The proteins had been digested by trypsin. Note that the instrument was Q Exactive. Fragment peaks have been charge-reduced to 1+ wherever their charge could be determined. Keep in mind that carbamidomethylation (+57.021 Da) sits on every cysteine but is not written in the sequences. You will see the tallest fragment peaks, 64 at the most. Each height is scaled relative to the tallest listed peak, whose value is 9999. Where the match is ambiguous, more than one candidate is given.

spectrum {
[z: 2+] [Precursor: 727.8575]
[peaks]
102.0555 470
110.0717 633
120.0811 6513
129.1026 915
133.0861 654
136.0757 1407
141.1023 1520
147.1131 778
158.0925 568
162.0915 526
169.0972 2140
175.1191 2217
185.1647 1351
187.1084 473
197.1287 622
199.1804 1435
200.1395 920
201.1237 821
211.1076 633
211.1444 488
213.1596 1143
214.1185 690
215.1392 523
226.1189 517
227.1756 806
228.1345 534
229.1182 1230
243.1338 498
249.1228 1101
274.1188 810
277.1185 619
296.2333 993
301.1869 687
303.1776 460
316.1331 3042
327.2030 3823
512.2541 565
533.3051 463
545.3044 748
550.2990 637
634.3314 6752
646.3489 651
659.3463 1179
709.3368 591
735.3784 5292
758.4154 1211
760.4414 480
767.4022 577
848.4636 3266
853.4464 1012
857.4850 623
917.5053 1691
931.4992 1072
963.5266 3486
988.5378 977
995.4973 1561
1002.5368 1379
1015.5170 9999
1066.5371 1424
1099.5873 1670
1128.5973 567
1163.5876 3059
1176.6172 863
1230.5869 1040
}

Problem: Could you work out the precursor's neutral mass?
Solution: Neutral mass = 2 × (m/z − 1.00728) = 1453.700 Da.

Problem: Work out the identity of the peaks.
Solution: 175.1191 y1 +R; 303.1776 y2 +Q; 634.3314 y5 +PAY; 735.3784 y6 +T; 848.4636 y7 +I; 995.4973 y8 +M(ox); 1066.5371 y9 +A; 1163.5876 y10 +P; 158.0925 y1-17; 931.4992 y8-64; 1002.5368 y9-64; 1099.5873 y10-64; 274.1188 b3-18; 316.1331 internal-PAM(ox); 120.0811 imm. F; 136.0757 imm. Y

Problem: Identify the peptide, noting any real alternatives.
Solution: GSFPAM(ox)ITPAYQR
Estimated probability: 0.99

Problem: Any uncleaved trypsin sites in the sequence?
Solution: None present.

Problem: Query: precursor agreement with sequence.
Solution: m/z (calc) = 727.8585; error = -1.3 ppm.

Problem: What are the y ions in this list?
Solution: y1, y2, y5, y6, y7, y8, y9 and y10.

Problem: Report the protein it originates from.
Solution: Nebulin-related-anchoring protein (NRAP, Q86VF7, Homo sapiens), residues 168 to 180 (not unique: other genes encoding it, 1).